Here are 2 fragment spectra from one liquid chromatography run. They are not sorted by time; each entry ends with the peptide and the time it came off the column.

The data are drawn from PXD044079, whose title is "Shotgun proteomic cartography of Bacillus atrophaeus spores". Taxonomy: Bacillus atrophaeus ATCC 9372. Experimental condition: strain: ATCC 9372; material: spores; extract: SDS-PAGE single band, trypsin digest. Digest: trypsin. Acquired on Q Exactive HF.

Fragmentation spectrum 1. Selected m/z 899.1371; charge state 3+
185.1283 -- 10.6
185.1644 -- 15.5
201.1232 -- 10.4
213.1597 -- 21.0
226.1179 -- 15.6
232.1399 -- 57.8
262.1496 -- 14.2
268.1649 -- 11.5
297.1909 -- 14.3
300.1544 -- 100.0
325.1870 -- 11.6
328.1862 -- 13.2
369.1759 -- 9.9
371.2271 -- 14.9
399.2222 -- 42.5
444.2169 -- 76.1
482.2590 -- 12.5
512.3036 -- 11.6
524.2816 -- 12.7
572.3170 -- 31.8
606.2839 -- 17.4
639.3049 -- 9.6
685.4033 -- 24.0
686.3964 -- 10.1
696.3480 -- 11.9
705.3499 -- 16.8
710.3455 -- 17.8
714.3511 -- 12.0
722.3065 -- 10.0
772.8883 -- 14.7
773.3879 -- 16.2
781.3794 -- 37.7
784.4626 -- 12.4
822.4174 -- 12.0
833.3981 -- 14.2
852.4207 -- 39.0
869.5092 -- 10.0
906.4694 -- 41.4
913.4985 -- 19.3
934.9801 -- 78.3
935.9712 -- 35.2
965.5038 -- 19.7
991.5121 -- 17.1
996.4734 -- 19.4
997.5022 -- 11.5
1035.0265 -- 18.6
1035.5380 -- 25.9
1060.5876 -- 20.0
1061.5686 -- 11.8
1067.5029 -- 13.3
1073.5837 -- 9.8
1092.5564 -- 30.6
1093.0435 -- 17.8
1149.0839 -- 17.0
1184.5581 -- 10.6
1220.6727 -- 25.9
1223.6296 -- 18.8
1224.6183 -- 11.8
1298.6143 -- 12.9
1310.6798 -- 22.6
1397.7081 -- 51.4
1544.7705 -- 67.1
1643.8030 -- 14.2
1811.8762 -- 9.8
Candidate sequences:
1. ADIVLDSIGPAVFSSYFEVLKPN(deam)GR (confidence 98%)
Assignments:
b3	300.1544
y17^2	934.9801
y4	444.2169
y13	1544.7705
y2	232.1399
y12	1397.7081
b4	399.2222
y16^2	906.4694
y5	572.3170
y20^2	1092.5564
y6	685.4033
y11	1310.6798
internal-IV	213.1597
y9	1060.5876
y8	913.4985
y10	1223.6296
y19^2	1035.0265
y18^2	991.5121
y21^2	1149.0839
y13^2 isotope	773.3879
internal-GPA	226.1179
internal-IV-CO	185.1644
a4	371.2271
y13^2	772.8883
internal-DIV	328.1862
y7	784.4626
y14^2	822.4174
b7-H2O	696.3480
internal-GPAV	325.1870
b5	512.3036
internal-IGP	268.1649
internal-SI	201.1232
Retention time: 121.5 min

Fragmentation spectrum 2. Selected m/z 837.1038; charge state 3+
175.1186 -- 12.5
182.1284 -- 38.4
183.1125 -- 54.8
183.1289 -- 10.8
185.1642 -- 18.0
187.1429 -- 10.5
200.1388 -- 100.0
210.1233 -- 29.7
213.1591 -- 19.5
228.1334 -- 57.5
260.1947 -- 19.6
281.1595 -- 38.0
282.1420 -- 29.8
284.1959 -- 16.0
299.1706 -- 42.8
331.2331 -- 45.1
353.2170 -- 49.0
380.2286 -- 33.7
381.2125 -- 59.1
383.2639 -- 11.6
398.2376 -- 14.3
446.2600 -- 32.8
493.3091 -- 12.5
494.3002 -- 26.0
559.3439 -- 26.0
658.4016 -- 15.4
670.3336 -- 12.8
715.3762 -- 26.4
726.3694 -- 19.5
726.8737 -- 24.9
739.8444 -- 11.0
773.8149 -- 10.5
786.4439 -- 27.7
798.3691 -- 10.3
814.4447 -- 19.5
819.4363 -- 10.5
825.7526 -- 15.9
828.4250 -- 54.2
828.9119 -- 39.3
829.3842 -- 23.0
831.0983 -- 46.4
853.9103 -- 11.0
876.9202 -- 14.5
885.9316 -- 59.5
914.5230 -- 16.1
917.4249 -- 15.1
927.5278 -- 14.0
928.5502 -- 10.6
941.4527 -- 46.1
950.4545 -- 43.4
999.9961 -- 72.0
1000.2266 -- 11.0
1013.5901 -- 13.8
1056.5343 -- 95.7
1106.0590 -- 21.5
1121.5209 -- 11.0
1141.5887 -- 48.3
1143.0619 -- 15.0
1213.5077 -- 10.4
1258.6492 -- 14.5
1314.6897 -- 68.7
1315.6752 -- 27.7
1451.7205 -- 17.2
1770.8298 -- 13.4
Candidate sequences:
1. QVAVLVEN(deam)GFHGDEVQQVLDALK (confidence 90%)
Assignments:
a2	200.1388
y19^2	1056.5343
y18^2	999.9961
y12	1314.6897
y16^2	885.9316
b4-NH3	381.2125
b2	228.1334
y15^2	828.4250
y21^2	1141.5887
parent-H2O^3	831.0983
y17-H2O^2	941.4527
y3	331.2331
y17^2	950.4545
b3	299.1706
b3-H2O	281.1595
b4-H2O	380.2286
y4	446.2600
b3-NH3	282.1420
b2-H2O	210.1233
y5	559.3439
b5-NH3	494.3002
y13^2 isotope	726.8737
y20^2	1106.0590
y2	260.1947
internal-VL	213.1591
y13^2	726.3694
internal-VL-CO	185.1642
y13	1451.7205
y8	914.5230
internal-AVL	284.1959
y6	658.4016
b17-H2O^2	917.4249
y16-H2O^2	876.9202
b4	398.2376
y9	1013.5901
b5-H2O	493.3091
internal-VAVL	383.2639
b16-NH3^2	853.9103
b14-H2O^2	739.8444
Retention time: 115.8 min